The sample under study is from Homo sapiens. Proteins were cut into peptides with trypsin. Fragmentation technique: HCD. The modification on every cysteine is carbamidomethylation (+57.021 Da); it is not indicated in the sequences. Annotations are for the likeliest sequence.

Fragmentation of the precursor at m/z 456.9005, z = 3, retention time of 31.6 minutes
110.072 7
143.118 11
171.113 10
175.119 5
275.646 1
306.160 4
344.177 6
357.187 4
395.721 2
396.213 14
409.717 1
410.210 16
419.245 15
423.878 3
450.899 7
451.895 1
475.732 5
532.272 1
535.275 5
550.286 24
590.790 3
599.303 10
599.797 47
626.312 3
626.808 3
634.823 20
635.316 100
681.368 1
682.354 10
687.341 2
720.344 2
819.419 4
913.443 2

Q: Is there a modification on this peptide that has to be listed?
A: Yep: deamidation on Q6.

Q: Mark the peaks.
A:
y1: 175.119
y2: 306.160
y3: 419.245
y4: 550.286
y4(2+): 275.646
y5: 687.341
y5(2+): 344.177
y7: 913.443
y8(2+): 535.275
y8(3+): 357.187
y9(2+): 599.797
y10(2+): 635.316
y10(3+): 423.878
b2: 171.113
b6: 682.354
b7: 819.419
b7(2+): 410.210
b8(2+): 475.732
b9(2+): 532.272
y9-18(2+): 590.790
y10-18(2+): 626.312
y10-17(2+): 626.808
a2: 143.118
p-18(3+): 450.899
Imm-H: 110.072

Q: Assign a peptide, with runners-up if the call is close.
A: VAERPQ[Deamidated]HMLMR
ID confidence: 99%